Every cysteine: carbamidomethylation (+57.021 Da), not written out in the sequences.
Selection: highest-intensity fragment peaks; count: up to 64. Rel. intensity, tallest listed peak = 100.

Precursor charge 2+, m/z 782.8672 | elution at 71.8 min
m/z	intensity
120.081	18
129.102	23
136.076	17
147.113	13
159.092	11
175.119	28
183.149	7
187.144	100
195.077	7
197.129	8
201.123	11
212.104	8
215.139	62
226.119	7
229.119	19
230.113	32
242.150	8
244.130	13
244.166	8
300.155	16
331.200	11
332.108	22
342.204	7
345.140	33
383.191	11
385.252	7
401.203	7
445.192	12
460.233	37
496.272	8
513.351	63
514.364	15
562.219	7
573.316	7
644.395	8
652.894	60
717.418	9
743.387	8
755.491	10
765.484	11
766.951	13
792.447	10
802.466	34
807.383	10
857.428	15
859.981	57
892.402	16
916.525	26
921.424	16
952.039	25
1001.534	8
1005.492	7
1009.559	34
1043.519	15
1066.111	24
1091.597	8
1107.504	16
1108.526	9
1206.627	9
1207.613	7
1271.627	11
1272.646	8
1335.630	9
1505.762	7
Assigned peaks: 460.233 -> y4 | 345.140 -> b3 | 230.113 -> b2 | 175.119 -> y1 | 921.424 -> y8 | 1107.504 -> y9 | 857.428 -> y8-CH4SO | 159.092 -> W immonium | 807.383 -> y7 | 743.387 -> y7-CH4SO | 212.104 -> b2-H2O | 573.316 -> y5
Leading candidate: TQDLWNSM[Oxidation]IPMGR (prob. 0.99)
PTMs: oxidation on M8

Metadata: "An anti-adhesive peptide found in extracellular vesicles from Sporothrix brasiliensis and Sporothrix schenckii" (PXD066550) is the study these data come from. Organism: Sporothrix sp. Cleaved with trypsin. MS2 spectra: HCD, acquired on Orbitrap Exploris 480.